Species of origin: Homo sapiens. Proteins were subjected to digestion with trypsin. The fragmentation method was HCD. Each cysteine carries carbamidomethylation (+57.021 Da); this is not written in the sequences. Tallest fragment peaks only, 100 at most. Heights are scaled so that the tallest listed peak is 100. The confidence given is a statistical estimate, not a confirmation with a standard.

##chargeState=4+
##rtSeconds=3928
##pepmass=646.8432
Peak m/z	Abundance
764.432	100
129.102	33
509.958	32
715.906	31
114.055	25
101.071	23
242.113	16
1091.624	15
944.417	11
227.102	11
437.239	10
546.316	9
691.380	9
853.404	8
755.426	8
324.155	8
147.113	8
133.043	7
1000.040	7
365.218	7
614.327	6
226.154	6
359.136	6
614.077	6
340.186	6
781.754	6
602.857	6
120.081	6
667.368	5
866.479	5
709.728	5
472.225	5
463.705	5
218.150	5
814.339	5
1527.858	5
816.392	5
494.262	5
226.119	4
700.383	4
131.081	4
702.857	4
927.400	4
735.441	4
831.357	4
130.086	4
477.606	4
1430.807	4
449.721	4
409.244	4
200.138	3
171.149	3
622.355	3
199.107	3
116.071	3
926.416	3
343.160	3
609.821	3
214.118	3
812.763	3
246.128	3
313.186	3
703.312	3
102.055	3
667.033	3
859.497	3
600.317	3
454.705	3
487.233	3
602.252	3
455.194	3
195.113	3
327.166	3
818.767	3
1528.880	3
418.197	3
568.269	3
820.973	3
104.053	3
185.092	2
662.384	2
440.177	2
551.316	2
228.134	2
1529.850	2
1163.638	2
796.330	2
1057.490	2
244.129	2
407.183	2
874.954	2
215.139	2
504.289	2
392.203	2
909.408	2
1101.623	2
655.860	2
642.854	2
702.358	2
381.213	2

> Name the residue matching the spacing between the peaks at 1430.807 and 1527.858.
The gap is 97.051, which matches proline (P), residue mass 97.053.

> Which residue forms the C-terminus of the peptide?
K, lysine.

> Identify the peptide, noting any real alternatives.
[+42.0106]-AQTDKPTCIPPELPKMLKEFAK
ID confidence: 99%
Next best: nothing close

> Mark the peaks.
{"imm. Q": 101.071, "imm. E": 102.055, "imm. M": 104.053, "b1": 114.055, "imm. F": 120.081, "y1-H2O": 129.102, "y1-NH3": 130.086, "imm. C(cam)": 133.043, "y1": 147.113, "internal PP": 195.113, "internal PT": 199.107, "y2-H2O": 200.138, "a2": 214.118, "y2": 218.150, "internal KP": 226.154, "internal PE": 227.102, "b2": 242.113, "internal DK": 244.129, "internal PPE": 324.155, "internal PEL": 340.186, "b3": 343.160, "internal PTC": 359.136, "y3": 365.218, "internal IPPE": 437.239, "b4-H2O": 440.177, "b8-H2O++": 463.705, "internal PTCI": 472.225, "y12+++": 477.606, "internal KPTC": 487.233, "y4": 494.262, "y13+++": 509.958, "y9++": 546.316, "b5-H2O": 568.269, "y10++": 602.857, "y5": 622.355, "internal PPELPK": 662.384, "y17+++": 667.033, "y17+++ isotope": 667.368, "y18+++": 709.728, "y12++": 715.906, "y6": 735.441, "y13-H2O++": 755.426, "y13++": 764.432, "y20+++": 781.754, "y14++": 820.973, "y7": 866.479, "b8": 944.417, "y17++": 1000.040, "b9": 1057.490, "y9": 1091.624, "y12": 1430.807, "y13": 1527.858}

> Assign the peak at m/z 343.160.
mz=343.160; ion=b3; description=the first 3 residues (AQT), charge 1+

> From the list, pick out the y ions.
y1, y2, y3, y4, y5, y6, y7, y9, y10, y12, y13, y14, y17, y18 and y20.